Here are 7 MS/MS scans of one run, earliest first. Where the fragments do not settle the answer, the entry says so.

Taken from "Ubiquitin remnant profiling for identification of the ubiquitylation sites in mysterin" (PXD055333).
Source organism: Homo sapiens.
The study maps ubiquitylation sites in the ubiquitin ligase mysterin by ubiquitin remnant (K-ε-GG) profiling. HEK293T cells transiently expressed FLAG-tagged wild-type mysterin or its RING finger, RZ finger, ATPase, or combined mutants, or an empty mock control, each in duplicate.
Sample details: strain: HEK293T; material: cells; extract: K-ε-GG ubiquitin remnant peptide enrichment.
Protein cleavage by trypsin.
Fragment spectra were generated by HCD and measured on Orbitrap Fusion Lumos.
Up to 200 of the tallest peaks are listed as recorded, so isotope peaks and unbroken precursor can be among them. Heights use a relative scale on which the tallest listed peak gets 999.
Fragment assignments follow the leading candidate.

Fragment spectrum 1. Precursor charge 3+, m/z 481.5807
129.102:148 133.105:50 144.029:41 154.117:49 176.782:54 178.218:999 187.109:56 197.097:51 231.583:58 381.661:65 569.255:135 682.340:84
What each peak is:
569.255 y5
682.340 y6
129.102 y1-H2O
Sequence: FKGDK(gg)ALDGYSK [speculative]; or FK(gg)GDKALDGYSK [speculative]

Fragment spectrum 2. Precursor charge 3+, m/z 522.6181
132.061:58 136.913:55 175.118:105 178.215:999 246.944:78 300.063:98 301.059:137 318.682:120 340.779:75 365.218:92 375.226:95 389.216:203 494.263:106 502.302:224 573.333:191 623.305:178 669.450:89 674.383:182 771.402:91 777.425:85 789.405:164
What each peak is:
175.118 y1
389.216 y3
502.302 y4
573.333 y5
674.383 y6
789.405 y7
777.425 b7
771.402 y7-H2O
Sequence: GHK(gg)GGILDTAIVDR [good]
Chemical formula: C66H112N22O22 | Monoisotopic mass: 1564.8322 Da | Precursor mass error: +0.2 ppm | Protein: Proteasomal ATPase-associated factor 1 (PAAF1, Q9BRP4) | Location: 174-187

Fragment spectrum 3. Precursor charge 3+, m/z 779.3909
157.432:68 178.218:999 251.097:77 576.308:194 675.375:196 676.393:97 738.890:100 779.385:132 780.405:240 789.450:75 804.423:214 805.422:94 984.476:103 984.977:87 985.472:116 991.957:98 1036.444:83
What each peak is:
576.308 y6
675.375 y7
804.423 y8
984.476 y17 2+
779.385 p 3+
805.422 y8 iso1
984.977 y17 2+ iso1
985.472 y17 2+ iso2
Sequence: LSPAPSK(gg)TLMDNYEVSGGTVR [tentative]

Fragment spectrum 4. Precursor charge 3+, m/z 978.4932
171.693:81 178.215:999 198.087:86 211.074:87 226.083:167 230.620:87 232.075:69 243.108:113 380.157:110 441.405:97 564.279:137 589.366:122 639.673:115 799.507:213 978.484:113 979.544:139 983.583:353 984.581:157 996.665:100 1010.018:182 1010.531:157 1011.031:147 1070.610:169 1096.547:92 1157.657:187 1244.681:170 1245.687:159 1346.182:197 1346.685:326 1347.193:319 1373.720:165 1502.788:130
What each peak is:
589.366 y4
799.507 y6
983.583 y8
1070.610 y9
1157.657 y10
1244.681 y11
1373.720 y12
1010.018 y18 2+
1346.182 y25 2+
243.108 b2
226.083 b2-NH3
380.157 b4-NH3
564.279 b6-NH3
978.484 p 3+
984.581 y8 iso1
1245.687 y11 iso1
1346.685 y25 2+ iso1
1347.193 y25 2+ iso2
Sequence: QNPGLAYGNPYSGIQESSSPSPLSIK(gg)K [good]
Chemical formula: C128H201N35O44 | Monoisotopic mass: 2932.4567 Da | Precursor mass error: +0.4 ppm | Protein: Calcium-binding and coiled-coil domain-containing protein 2 (CALCOCO2, Q13137) | Location: 370-396

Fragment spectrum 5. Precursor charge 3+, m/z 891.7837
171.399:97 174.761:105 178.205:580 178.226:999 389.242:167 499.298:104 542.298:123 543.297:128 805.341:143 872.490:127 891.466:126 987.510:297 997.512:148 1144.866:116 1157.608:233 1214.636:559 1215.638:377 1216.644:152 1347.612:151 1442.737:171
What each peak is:
389.242 y3
872.490 y7
987.510 y8
1157.608 y10
1214.636 y11
1442.737 y13
542.298 b4
997.512 b8
499.298 y4-H2O
1215.638 y11 iso1
1216.644 y11 iso2
Sequence: VEK(gg)APQETYADIGGLDNQIQEIK [good]
Chemical formula: C115H185N31O42 | Monoisotopic mass: 2672.3293 Da | Precursor mass error: -0.0 ppm | Protein: 26S proteasome regulatory subunit 4 (PSMC1, P62191) | Location: 176-198

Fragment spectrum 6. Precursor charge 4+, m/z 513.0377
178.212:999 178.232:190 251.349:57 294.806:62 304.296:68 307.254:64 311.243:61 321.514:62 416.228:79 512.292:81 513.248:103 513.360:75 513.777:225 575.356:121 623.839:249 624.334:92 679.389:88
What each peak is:
679.389 y4
623.839 y9 2+
416.228 y9 3+
575.356 b5
Sequence: KLYGLLDPSVFHVK(gg)YR [tentative]

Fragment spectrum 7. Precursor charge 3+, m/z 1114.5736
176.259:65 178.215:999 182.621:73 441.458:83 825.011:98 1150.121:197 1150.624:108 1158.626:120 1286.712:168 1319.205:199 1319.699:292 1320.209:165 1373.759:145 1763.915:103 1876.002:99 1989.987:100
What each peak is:
1158.626 y10
1286.712 y12
1373.759 y13
1319.205 y24 2+
1319.699 y24 2+ iso1
1320.209 y24 2+ iso2
Sequence: QFIDSNPNQPLVILEMESGASAK(gg)ALNEALK [tentative]; or QFIDSNPNQPLVILEMESGASAKALNEALK(gg) [speculative]